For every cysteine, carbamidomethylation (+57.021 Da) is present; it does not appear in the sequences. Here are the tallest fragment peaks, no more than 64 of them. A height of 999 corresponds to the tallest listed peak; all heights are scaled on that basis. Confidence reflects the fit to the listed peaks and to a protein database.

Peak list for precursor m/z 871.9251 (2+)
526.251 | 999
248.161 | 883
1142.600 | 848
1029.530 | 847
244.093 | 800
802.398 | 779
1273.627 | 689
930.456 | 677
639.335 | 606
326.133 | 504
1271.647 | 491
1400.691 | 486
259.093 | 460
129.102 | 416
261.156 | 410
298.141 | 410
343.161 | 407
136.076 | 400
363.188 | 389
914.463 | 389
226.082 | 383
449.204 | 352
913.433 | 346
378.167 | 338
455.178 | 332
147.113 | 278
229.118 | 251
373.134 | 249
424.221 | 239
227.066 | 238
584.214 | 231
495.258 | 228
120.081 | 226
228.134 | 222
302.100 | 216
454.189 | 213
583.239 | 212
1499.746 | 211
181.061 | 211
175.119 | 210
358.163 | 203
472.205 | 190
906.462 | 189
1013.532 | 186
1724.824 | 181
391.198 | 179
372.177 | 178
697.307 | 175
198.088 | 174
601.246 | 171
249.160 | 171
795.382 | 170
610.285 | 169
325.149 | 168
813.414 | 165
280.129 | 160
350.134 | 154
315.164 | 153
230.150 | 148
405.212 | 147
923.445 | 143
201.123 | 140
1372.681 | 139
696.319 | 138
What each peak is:
mz,ion
147.113,y1 +K
248.161,y2 +T
363.188,y3 +D
526.251,y4 +Y
639.335,y5 +I
802.398,y6 +Y
930.456,y7 +Q
1029.530,y8 +V
1142.600,y9 +L
1271.647,y10 +E
1400.691,y11 +E
244.093,b2 +QD
343.161,b3 +V
472.205,b4 +E
601.246,b5 +E
129.102,y1-H2O
230.150,y2-H2O
913.433,y7-NH3
226.082,b2-H2O
227.066,b2-NH3
325.149,b3-H2O
326.133,b3-NH3
454.189,b4-H2O
455.178,b4-NH3
583.239,b5-H2O
584.214,b5-NH3
696.319,b6-H2O
697.307,b6-NH3
795.382,b7-H2O
923.445,b8-H2O
315.164,a3
201.123,internal VE-CO
228.134,internal VQ
229.118,internal VE
259.093,internal EE
358.163,internal VEE
372.177,internal EEL
391.198,internal VQY
405.212,internal QYI
136.076,Y immonium
Ranking:
#1 QDVEELVQYIYDTK, probability 0.99
Molecular formula: C78H119N17O28
Matched intensity: 71%
Bond coverage: 12 of 13

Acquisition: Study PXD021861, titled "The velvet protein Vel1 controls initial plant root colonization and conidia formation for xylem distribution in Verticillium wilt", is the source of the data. The sample was obtained from Verticillium dahliae JR2. Sample conditions: strain: JR2; material: mycelium; medium: potato dextrose medium; time: 72 h growth; extract: GFP-Trap affinity pull-down. The digest was prepared with trypsin. Acquisition instrument: Q Exactive HF. The software merged each recognised isotope cluster into one peak at charge 1.